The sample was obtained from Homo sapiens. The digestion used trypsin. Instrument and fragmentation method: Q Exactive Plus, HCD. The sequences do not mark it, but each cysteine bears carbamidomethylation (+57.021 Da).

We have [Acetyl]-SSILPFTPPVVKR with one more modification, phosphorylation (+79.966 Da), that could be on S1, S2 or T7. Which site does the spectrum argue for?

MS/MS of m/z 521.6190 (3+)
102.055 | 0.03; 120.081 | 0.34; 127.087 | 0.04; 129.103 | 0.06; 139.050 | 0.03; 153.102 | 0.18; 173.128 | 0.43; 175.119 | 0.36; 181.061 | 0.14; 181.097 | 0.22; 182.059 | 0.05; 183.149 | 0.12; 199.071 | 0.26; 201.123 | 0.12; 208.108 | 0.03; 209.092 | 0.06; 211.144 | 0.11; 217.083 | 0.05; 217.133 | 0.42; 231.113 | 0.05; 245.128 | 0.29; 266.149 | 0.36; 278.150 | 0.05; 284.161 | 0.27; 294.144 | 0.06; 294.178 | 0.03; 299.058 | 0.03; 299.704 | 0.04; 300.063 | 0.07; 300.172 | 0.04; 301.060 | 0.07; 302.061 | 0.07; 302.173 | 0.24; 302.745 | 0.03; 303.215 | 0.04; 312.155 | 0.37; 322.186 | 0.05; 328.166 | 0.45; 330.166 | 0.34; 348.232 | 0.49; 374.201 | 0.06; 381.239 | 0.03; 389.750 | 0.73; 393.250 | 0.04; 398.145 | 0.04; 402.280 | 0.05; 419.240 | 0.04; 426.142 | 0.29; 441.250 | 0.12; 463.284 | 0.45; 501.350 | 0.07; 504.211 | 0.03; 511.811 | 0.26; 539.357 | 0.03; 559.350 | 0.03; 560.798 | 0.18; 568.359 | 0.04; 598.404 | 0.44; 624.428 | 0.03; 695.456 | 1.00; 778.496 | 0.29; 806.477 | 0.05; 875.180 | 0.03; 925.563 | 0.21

The modification must be on T7, not on S2, to fit b2 at 217.083, b3 at 330.166 and y9 2+ at 560.798. With the modification on T7 there is a fit to b2 at 217.083, b3 at 330.166 and y9 2+ at 560.798; with it on S1 there is not. It is on T7, making the peptide [Acetyl]-SSILPFT[Phospho]PPVVKR.

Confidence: 0.99
Labelled peaks:
175.119  y1
303.215  y2
402.280  y3
501.350  y4
598.404  y5
299.704  y5 2+
695.456  y6
348.232  y6 2+
560.798  y9 2+
217.083  b2
330.166  b3
778.496  y7-H3PO4
389.750  y7-H3PO4 2+
925.563  y8-H3PO4
463.284  y8-H3PO4 2+
511.811  y9-H3PO4 2+
199.071  b2-H2O
312.155  b3-H2O
102.055  a1
302.173  a3
173.128  SI-CO internal
183.149  LP-CO internal
201.123  SI internal
211.144  LP internal
217.133  PF-CO internal
245.128  PF internal
393.250  PPVV internal
426.142  PFT[Phospho] internal
120.081  Imm-F